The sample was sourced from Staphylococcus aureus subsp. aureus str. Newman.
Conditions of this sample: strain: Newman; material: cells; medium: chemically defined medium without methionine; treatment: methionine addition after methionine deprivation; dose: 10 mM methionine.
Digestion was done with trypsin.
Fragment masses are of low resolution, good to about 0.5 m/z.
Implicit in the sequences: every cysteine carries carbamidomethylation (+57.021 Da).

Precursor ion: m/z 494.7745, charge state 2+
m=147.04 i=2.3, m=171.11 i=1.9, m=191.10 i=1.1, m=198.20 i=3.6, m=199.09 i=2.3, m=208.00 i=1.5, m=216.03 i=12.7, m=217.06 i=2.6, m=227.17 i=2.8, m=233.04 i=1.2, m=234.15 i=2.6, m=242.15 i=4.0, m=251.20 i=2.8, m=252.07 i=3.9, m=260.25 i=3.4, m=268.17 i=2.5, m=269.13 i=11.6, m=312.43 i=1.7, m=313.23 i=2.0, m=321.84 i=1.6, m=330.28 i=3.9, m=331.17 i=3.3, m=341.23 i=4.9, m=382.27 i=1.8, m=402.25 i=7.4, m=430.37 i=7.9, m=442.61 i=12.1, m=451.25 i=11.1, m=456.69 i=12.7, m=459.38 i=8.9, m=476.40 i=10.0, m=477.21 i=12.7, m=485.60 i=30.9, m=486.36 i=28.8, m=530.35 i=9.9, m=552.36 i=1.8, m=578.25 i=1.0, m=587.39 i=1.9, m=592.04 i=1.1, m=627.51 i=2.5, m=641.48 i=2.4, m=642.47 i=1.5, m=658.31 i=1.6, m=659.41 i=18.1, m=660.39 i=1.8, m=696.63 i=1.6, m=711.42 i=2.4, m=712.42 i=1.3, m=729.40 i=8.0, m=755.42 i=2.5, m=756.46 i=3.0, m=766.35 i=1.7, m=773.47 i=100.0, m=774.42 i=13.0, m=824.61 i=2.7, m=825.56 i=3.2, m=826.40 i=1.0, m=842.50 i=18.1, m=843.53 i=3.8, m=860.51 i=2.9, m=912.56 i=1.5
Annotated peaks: y1 = 147.04 | y2 = 260.25 | y4 = 402.25 | y5 = 530.35 | y6 = 659.41 | y7 = 773.47 | y8++ = 451.25 | b2 = 216.03 | b4 = 459.38 | b7 = 729.40 | b8 = 842.50 | y2-H2O = 242.15 | y7-H2O = 755.42 | y7-NH3 = 756.46 | b2-H2O = 198.20 | b7-H2O = 711.42 | b8-H2O = 824.61 | b8-NH3 = 825.56 | precursor-H2O++ = 485.60 | y6 isotope = 660.39 | y7 isotope = 774.42 | b8-NH3 isotope = 826.40 | b8 isotope = 843.53
Likeliest peptide: SKNEQAALK [99%]
Elemental formula: C41H73N13O15
Precursor mass error: -0.5 ppm
Backbone bonds with an ion: 7 of 8
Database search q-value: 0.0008
Organism: Staphylococcus aureus
Order not fixed by the main ion series: none